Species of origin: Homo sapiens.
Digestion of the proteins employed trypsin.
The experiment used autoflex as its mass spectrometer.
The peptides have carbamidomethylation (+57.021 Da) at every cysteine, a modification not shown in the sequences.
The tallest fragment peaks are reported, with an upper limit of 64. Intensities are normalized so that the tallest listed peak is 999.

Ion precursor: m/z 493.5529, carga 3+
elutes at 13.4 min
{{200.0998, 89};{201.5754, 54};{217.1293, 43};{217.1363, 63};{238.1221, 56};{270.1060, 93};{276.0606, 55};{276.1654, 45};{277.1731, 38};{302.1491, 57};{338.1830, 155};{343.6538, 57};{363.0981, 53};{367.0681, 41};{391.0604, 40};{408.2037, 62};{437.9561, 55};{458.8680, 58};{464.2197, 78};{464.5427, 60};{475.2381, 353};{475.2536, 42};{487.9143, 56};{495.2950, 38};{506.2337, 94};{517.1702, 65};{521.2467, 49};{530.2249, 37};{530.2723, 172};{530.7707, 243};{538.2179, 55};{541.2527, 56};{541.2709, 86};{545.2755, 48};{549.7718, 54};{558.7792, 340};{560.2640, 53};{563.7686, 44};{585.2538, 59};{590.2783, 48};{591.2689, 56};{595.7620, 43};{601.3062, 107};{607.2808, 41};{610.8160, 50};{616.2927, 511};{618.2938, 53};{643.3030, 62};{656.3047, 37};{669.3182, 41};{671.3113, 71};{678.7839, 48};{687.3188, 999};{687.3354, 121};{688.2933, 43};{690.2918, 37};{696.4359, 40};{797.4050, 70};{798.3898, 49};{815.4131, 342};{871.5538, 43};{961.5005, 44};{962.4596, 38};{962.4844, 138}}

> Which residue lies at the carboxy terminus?
Arginine (R).

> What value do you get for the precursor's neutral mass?
A neutral mass of 1477.637 Da follows from (m/z − 1.00728) × 3.

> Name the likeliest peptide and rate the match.
- SCDGPFKPDHYR (high, 99%)

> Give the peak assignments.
{"338.1830": "y2", "475.2381": "y3", "238.1221": "y3²⁺", "590.2783": "y4", "687.3188": "y5", "815.4131": "y6", "408.2037": "y6²⁺", "962.4844": "y7", "530.2723": "y8²⁺", "558.7792": "y9²⁺", "616.2927": "y10²⁺", "464.5427": "y11³⁺", "363.0981": "b3", "517.1702": "b5", "669.3182": "y5-H2O", "797.4050": "y6-H2O", "798.3898": "y6-NH3", "549.7718": "y9-H2O²⁺", "607.2808": "y10-H2O²⁺", "270.1060": "internal DGP", "302.1491": "internal GPF"}